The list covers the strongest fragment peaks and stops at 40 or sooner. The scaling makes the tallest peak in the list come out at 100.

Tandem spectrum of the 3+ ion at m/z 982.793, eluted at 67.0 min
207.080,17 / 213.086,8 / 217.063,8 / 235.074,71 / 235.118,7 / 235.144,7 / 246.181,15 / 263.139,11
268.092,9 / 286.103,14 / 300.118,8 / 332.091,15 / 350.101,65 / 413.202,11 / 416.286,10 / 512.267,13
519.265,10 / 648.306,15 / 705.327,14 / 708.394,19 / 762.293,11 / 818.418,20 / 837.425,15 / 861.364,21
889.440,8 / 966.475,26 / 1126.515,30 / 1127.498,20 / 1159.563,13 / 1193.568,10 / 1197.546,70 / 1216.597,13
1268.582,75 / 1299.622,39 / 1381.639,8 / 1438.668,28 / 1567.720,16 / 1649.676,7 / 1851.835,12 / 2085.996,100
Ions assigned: 207.080 a_2+, 213.086 internal DP, 217.063 b_2-H2O+, 235.074 b_2+, 235.118 internal PH, 246.181 y_2+, 286.103 b_3-CH4SO+, 300.118 internal SDP, 332.091 b_3-H2O+, 350.101 b_3+, 413.202 internal PDSL, 416.286 y_4+, 512.267 internal PDSLV, 519.265 internal PHGNI, 648.306 internal PHGNIE, 708.394 y_6+, 762.293 b_7+, 861.364 b_8+, 966.475 y_8+, 1126.515 y_9+, 1197.546 y_10+, 1268.582 y_11+, 1567.720 y_14+, 2085.996 y_19+
Proposed peptides:
#1 M[+15.9949]SDPDSLVPHGNIEGIAAC[+57.0215]EEYEAVVK	firm
Modified residues: oxidation on M1 and carbamidomethylation on C19 | Formula: C125H196N32O46S2 | Theoretical neutral mass: 2945.3423 Da | Intensity explained: 74% | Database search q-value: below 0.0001 | Source protein: RVS167 protein (SMACR_07517, A0A8S8ZZY2) | Location: 85-111 | Stretches of unproven order: M1-S2, P4-L7, P9-I13, E14-I16, Y22-E23, A24-V25, V26-K27

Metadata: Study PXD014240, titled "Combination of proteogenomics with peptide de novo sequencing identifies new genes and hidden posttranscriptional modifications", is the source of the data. The sample was sourced from Sordaria macrospora. Recorded for this sample: strain: R19027 (wild type); genotype: wild type; genome: PRJNA391581; material: mycelium; time: 7 days; medium: BMM liquid medium; method: trypsin digestion, pH 8. Protease for the digest: trypsin.